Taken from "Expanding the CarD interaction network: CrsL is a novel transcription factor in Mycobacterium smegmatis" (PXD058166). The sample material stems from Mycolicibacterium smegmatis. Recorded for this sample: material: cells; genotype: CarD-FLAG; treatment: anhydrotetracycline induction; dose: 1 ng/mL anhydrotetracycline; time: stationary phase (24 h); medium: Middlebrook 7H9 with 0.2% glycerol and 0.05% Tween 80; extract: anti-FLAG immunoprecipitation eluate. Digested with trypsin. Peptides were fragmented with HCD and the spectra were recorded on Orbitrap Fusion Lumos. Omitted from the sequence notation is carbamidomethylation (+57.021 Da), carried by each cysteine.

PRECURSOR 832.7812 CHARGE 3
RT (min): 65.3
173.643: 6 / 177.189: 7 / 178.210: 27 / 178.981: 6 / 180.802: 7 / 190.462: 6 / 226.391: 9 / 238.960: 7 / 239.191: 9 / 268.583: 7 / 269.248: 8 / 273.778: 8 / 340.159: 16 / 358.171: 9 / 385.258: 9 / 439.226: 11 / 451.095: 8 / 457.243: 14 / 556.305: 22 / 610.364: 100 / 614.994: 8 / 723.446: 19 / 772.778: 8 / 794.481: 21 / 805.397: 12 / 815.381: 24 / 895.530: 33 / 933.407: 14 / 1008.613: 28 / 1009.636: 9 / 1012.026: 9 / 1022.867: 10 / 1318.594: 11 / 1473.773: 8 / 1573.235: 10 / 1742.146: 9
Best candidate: SAGAAVVVGTCPDFGVITAIPQPLR (probable, 90%)
PTMs: only the fixed ones
Calculated monoisotopic mass: 2495.3206 Da
Backbone bonds with an ion: 8 of 24
Protein: Lipolytic enzyme, G-D-S-L (MSMEI_5133, I7G775)
Residues: 177-201
Taxon: Mycolicibacterium smegmatis
Neutral mass: 2495.322 Da
Fragment assignments: 385.258: y3, 610.364: y5, 723.446: y6, 794.481: y7, 895.530: y8, 1008.613: y9, 358.171: b5, 556.305: b7, 1012.026: y19-NH3^2, 340.159: b5-H2O, 439.226: b6-H2O